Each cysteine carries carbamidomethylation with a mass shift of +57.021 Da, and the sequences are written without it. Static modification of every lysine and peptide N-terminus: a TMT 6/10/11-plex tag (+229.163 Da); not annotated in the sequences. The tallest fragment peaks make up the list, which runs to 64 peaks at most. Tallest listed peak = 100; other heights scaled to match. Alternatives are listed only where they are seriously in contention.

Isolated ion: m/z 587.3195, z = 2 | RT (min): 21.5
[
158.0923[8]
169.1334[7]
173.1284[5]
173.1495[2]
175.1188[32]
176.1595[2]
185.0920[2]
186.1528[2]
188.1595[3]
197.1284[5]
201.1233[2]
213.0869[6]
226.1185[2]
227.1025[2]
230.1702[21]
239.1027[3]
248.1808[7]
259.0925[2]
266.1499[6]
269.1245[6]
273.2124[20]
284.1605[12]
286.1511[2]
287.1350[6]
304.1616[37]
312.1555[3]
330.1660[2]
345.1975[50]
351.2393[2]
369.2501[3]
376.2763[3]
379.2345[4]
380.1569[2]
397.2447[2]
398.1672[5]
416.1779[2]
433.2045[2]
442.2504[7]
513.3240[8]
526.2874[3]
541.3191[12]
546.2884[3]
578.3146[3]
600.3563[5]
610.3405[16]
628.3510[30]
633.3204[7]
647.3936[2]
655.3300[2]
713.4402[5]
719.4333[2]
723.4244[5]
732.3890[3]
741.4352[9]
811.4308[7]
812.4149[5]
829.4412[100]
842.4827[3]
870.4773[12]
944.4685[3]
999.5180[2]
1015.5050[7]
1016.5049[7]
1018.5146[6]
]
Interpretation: DPVSIEER, 65% / DPVSLEER, 35%
Neutral mass: 1172.624 Da
Fragment matches (top candidate): 158.0923: y1-NH3; 169.1334: int(PV-CO); 173.1284: int(SI-CO); 175.1188: y1; 197.1284: int(PV); 201.1233: int(SI); 230.1702: cleaved tag; 259.0925: int(EE); 266.1499: int(PVS-H2O); 284.1605: int(PVS); 286.1511: y2-H2O; 287.1350: y2-NH3; 304.1616: y2; 312.1555: int(SIE-H2O); 330.1660: int(SIE); 345.1975: b1; 397.2447: int(PVSI); 416.1779: y3-NH3; 433.2045: y3; 442.2504: b2; 513.3240: a3; 526.2874: int(PVSIE); 541.3191: b3; 546.2884: y4; 578.3146: parent-H2O 2+; 600.3563: a4; 610.3405: b4-H2O; 628.3510: b4; 633.3204: y5; 655.3300: int(PVSIEE); 713.4402: a5; 723.4244: b5-H2O; 732.3890: y6; 741.4352: b5; 811.4308: y7-H2O; 812.4149: y7-NH3; 829.4412: y7; 842.4827: a6; 870.4773: b6; 999.5180: b7

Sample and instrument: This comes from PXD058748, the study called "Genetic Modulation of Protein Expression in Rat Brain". The sample was taken from Rattus norvegicus. Sample conditions: material: whole brain. Proteins were digested with trypsin. Spectra were recorded on Orbitrap Fusion using HCD fragmentation.